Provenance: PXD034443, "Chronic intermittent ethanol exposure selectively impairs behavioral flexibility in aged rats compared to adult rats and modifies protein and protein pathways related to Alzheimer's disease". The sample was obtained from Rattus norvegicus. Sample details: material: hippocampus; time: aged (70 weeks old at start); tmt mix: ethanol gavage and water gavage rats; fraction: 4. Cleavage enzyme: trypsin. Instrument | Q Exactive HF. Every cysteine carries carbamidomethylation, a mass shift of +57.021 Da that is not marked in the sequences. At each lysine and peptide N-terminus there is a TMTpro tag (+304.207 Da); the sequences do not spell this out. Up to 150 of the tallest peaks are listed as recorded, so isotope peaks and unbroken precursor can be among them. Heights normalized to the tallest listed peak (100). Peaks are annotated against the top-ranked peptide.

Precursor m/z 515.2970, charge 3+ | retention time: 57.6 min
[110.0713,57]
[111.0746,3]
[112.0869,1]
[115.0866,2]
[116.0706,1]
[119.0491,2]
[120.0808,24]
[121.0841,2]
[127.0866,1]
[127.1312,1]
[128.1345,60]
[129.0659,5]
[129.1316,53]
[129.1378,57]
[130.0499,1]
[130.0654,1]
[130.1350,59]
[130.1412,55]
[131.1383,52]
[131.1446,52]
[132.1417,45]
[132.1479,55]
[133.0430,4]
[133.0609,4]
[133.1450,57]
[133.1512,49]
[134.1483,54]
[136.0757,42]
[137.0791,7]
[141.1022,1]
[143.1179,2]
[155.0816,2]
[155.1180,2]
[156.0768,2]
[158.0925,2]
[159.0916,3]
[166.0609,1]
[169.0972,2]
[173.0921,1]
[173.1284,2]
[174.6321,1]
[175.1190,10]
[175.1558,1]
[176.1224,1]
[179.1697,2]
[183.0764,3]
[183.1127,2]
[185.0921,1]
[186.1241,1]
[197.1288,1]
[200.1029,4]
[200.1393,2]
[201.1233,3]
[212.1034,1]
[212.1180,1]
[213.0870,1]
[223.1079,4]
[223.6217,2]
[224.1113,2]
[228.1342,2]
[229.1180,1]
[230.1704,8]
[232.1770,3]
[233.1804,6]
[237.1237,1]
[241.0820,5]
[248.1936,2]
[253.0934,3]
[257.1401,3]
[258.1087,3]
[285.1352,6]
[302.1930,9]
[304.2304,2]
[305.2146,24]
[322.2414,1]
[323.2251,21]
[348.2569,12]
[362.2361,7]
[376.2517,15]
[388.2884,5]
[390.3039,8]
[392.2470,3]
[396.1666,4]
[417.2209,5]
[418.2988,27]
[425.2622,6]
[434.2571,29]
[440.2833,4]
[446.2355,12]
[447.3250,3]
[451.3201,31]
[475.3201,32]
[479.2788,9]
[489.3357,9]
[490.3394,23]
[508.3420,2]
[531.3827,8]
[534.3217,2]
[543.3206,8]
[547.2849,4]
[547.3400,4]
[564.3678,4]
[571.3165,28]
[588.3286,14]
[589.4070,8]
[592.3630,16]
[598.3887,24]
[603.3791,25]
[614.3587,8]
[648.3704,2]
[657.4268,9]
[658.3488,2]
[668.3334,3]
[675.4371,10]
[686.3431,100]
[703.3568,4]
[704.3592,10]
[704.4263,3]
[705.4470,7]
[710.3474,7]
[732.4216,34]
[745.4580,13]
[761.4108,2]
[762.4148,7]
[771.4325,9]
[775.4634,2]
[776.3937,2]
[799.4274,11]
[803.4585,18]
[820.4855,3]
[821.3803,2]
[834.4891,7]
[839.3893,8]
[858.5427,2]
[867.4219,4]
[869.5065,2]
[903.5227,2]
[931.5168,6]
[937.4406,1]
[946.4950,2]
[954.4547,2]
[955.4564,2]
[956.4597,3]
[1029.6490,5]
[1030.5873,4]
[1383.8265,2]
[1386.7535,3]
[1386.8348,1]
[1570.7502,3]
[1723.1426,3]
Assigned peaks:
ion	m/z
y1 +K	451.3201
y2 +F	598.3887
y3 +F	745.4580
y4 +L	858.5427
b1 +E	434.2571
b2 +H	571.3165
b3 +D	686.3431
b4 +L	799.4274
b5 +F	946.4950
b6^2 +F	547.2849
b3-18	668.3334
a2	543.3206
a3	658.3488
a4	771.4325
imm. H	110.0713
imm. F	120.0808
intact tag	305.2146
reporter	127.1312
reporter	128.1345
reporter	129.1316
reporter	129.1378
reporter	130.1350
reporter	130.1412
reporter	131.1383
reporter	131.1446
reporter	132.1417
reporter	132.1479
reporter	133.1450
reporter	133.1512
reporter	134.1483
imm. H isotope	111.0746
imm. F isotope	121.0841
Sequences that fit: {"EHDLFFK": "very strong"}
Modified residues: only the fixed ones | Theoretical neutral mass: 1542.8692 Da | Organism: Rattus norvegicus